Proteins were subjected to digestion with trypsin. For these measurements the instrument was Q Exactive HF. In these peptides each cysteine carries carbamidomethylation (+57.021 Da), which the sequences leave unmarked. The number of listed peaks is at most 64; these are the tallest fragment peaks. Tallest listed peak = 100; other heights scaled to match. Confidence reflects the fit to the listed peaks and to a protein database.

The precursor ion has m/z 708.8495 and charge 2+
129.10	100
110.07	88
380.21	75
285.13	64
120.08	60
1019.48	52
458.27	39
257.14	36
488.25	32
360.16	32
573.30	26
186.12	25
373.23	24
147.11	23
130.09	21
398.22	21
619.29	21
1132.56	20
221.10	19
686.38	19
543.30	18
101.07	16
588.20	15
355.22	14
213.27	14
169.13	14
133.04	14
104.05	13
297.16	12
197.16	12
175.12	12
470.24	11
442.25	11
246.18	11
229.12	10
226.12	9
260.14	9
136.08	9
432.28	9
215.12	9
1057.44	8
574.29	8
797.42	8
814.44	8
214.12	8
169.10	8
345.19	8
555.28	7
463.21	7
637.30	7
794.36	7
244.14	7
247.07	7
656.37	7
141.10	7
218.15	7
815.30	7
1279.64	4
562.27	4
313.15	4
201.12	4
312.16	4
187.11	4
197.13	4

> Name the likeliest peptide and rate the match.
* HFLPQSCDSVVK | firm

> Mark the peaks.
imm(Q) (101.07), imm(H) (110.07), imm(F) (120.08), y1-H2O (129.10), y1-NH3 (130.09), imm(C(cam)) (133.04), y1 (147.11), int. SV-H2O (169.10), int. SV (187.11), int. PQ (226.12), y2 (246.18), a2 (257.14), b2 (285.13), int. PQS (313.15), b3-H2O (380.21), b3 (398.22), y4 (432.28), int. PQSCD (588.20), y7 (794.36), y9 (1019.48), y10 (1132.56), y11 (1279.64)